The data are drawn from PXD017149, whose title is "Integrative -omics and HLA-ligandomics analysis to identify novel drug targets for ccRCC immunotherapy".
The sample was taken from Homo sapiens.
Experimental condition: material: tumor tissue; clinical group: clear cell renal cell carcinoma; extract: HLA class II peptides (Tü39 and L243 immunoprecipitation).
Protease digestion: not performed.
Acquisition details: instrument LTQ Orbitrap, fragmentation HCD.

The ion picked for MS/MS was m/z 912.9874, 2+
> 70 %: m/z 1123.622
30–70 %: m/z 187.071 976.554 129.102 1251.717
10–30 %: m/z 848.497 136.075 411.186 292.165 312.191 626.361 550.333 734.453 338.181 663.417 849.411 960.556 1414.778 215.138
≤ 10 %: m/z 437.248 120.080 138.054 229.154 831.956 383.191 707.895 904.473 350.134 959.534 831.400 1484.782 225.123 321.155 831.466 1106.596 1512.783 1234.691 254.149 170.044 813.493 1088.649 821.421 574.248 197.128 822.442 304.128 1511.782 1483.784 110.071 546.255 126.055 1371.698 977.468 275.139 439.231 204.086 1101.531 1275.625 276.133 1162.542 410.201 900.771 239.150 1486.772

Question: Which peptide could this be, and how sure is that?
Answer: (-17.03)-QLGEYKFQNALLVRY
Probability correct: 0.99

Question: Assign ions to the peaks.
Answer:
m/z 338.181: y2
m/z 437.248: y3
m/z 550.333: y4
m/z 663.417: y5
m/z 734.453: y6
m/z 848.497: y7
m/z 976.554: y8
m/z 1123.622: y9
m/z 1251.717: y10
m/z 626.361: y10^2
m/z 1414.778: y11
m/z 707.895: y11^2
m/z 225.123: b2
m/z 411.186: b4
m/z 574.248: b5
m/z 849.411: b7
m/z 977.468: b8
m/z 546.255: b9^2
m/z 1162.542: b10
m/z 1275.625: b11
m/z 822.442: b14^2
m/z 321.155: y2-17
m/z 831.466: y7-17
m/z 959.534: y8-17
m/z 1106.596: y9-17
m/z 1234.691: y10-17
m/z 831.400: b7-18
m/z 1371.698: b12-17
m/z 197.128: a2
m/z 254.149: a3
m/z 383.191: a4
m/z 821.421: a7
m/z 904.473: p-17^2
m/z 187.071: int(GE)
m/z 276.133: int(FQ)
m/z 292.165: int(YK)
m/z 350.134: int(GEY)
m/z 439.231: int(YKF)
m/z 120.080: F immonium
m/z 136.075: Y immonium

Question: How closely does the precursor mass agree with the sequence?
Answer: Calculated m/z 912.9858 implies an error of +1.8 ppm.

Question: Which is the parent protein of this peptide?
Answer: Albumin (ALB, P02768), residues 421 to 435.